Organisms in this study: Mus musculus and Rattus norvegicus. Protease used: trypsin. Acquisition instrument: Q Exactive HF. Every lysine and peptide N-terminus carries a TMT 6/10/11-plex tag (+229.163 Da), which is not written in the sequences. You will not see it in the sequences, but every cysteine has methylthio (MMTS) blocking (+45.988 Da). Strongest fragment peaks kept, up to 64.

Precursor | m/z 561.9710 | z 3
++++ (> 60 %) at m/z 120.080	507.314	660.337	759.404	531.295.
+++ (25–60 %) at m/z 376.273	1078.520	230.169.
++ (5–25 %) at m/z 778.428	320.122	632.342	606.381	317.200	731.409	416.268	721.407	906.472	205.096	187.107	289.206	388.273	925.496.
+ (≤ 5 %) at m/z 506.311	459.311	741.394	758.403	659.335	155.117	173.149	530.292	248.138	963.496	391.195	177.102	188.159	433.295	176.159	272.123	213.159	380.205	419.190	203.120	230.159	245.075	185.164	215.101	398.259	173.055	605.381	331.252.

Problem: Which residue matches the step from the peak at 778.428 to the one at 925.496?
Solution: The interval measures 147.068 and matches phenylalanine (F), residue mass 147.068.

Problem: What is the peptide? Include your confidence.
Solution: SVDEVFGDVMK (prob. 0.99)

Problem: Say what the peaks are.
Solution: 376.27 y1, 507.31 y2, 606.38 y3, 721.41 y4, 778.43 y5, 925.50 y6, 317.20 b1, 416.27 b2, 531.30 b3, 660.34 b4, 759.40 b5, 906.47 b6, 963.50 b7, 1078.52 b8, 398.26 b2-H2O, 741.39 b5-H2O, 289.21 a1, 388.27 a2, 632.34 a4, 731.41 a5, 173.06 int. GD, 177.10 int. FG-CO, 187.11 int. VD-CO, 205.10 int. FG, 215.10 int. VD, 245.08 int. DE, 272.12 int. GDV, 320.12 int. FGD, 419.19 int. VFGD, 120.08 imm(F), 230.17 intact tag